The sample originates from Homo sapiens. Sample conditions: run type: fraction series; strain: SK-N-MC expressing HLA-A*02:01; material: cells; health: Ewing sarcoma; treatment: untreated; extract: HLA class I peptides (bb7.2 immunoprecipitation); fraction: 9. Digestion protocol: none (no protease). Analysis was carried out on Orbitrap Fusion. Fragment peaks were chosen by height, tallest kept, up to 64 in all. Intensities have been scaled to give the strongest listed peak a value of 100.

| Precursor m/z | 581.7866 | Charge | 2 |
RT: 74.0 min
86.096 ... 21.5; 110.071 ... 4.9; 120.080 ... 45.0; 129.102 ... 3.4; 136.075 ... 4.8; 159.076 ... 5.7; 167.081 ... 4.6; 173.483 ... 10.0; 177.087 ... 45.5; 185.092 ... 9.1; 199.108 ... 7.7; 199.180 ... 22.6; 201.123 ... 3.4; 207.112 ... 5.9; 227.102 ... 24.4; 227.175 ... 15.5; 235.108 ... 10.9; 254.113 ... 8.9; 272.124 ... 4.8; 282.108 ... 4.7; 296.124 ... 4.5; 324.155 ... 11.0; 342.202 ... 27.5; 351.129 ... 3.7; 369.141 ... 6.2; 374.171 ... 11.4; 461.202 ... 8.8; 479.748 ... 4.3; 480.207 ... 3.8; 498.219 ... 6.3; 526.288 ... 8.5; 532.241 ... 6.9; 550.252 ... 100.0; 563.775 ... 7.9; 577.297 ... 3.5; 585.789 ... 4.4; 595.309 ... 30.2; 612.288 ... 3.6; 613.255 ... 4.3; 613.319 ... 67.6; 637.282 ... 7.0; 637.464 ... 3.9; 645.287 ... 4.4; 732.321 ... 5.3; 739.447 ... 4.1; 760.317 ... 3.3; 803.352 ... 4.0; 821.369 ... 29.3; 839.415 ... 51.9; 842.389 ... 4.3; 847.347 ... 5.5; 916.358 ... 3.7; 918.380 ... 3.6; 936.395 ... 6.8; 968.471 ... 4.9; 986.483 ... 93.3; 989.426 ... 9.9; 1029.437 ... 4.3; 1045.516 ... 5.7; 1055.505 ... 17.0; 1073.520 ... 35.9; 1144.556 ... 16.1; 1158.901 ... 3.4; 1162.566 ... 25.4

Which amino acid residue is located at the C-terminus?
The residue is alanine (A).

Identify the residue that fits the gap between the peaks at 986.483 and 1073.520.
A difference of 87.037 is observed; it matches serine (S), residue mass 87.032.

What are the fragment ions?
86.096 [immonium L/I], 120.080 [immonium F], 159.076 [y2-H2O], 167.081 [int. PS-H2O], 177.087 [y2], 185.092 [int. PS], 199.108 [int. PE-CO], 199.180 [a2], 207.112 [int. FS-CO], 227.102 [int. PE], 227.175 [b2], 235.108 [int. FS], 254.113 [int. PSS-H2O], 272.124 [int. PSS], 324.155 [y3], 342.202 [b3], 374.171 [int. PEF], 461.202 [int. SPEF], 498.219 [int. PSSPE], 526.288 [b5], 532.241 [y5-H2O], 550.252 [y5], 595.309 [b6-H2O], 613.319 [b6], 637.282 [y6], 645.287 [int. PSSPEF], 803.352 [y8-H2O], 821.369 [y8], 839.415 [b8], 918.380 [y9-H2O], 936.395 [y9], 968.471 [b9-H2O], 986.483 [b9], 1045.516 [a10], 1055.505 [b10-H2O], 1073.520 [b10], 1162.566 [parent]

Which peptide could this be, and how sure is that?
LLDPSSPEFSA
Probability: 0.99

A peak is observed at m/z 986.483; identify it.
The ion b9 accounts for m/z 986.483: the first 9 residues (LLDPSSPEF), charge 1+.

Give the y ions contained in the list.
y2, y3, y5, y6, y8 and y9.

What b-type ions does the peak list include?
b2, b3, b5, b6, b8, b9 and b10.